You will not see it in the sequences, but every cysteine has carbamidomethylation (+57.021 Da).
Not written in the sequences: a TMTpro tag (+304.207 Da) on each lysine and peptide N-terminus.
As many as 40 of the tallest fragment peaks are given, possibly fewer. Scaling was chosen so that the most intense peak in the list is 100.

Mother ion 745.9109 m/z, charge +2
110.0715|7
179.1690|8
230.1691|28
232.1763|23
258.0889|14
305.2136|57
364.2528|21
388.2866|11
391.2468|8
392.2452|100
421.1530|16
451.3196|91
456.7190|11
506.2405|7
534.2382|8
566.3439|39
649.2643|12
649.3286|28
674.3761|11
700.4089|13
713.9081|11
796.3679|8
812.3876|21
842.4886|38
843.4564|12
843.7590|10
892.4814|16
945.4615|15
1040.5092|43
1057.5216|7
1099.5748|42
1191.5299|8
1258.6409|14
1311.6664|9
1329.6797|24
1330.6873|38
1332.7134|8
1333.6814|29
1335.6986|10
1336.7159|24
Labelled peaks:
  451.3196 y1 +K
  566.3439 y2 +D
  842.4886 y4 +YI
  1099.5748 y6 +PC
  392.2452 b1 +S
  649.3286 b3 +PC
  812.3876 b4 +Y
  1040.5092 b6 +ID
  364.2528 a1
  258.0889 internal PC
  421.1530 internal PCY
  534.2382 internal PCYI
  649.2643 internal PCYID
  305.2136 cleaved tag
Candidate sequences:
1) SPCYIDK - high, 98%
Modifications: only the fixed ones; Precursor error: -1.6 ppm; Protein match: Aldehyde dehydrogenase family 3 member A2 (ALDH3A2, P51648); Location: 212-218; Measured neutral mass: 1489.807 Da; Residues the ladder does not order: P2-C3

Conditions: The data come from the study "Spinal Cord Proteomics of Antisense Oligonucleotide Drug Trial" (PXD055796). The biological source of the sample is Homo sapiens. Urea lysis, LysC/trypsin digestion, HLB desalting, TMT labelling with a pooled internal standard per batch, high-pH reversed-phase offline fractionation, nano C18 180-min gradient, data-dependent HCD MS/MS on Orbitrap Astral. Experimental condition: run type: fraction series; material: spinal cord tissue; extract: high-pH reversed-phase peptide fraction; fraction: 86. The proteins underwent trypsin digestion. Acquisition details: instrument Orbitrap Astral, fragmentation HCD.